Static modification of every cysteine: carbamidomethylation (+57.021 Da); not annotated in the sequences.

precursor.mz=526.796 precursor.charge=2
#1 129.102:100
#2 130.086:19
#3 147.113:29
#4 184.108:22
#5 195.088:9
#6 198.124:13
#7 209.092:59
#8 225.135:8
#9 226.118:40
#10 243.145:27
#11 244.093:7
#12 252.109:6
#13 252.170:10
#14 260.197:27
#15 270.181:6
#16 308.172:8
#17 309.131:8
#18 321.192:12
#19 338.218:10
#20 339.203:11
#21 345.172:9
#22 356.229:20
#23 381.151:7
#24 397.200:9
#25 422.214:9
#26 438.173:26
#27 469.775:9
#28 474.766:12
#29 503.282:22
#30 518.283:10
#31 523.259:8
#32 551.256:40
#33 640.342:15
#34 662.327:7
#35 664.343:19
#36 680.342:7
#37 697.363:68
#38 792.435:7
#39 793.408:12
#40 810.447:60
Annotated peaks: y1 +K 147.113, y2 +L 260.197, y4 +NE 503.282, y5 +H 640.342, y6 +G 697.363, y7 +L 810.447, y8 2+ +K 469.775, b2 +NK 243.145, b3 +L 356.229, b7 2+ 397.200, y1-H2O 129.102, y1-NH3 130.086, y6-NH3 680.342, y7-H2O 792.435, b2-H2O 225.135, b2-NH3 226.118, b3-H2O 338.218, b3-NH3 339.203, b4-H2O 2+ 198.124, parent-NH3 2+ 518.283, GH internal 195.088, NE internal 244.093, HN internal 252.109, LGH internal 308.172, GHN internal 309.131, HNE internal 381.151, LGHN internal 422.214, GHNE internal 438.173
Call: NKLGHNELK (confidence 0.99)
Modifications: none
Elemental formula: C45H77N15O14
Matched intensity: 73%
Precursor neutral mass: 1051.577 Da
Residues the ladder does not order: N6-E7

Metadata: Conditions of this sample: run type: standard. The technique used to fragment the peptides was HCD. These are synthetic peptides, not a digest.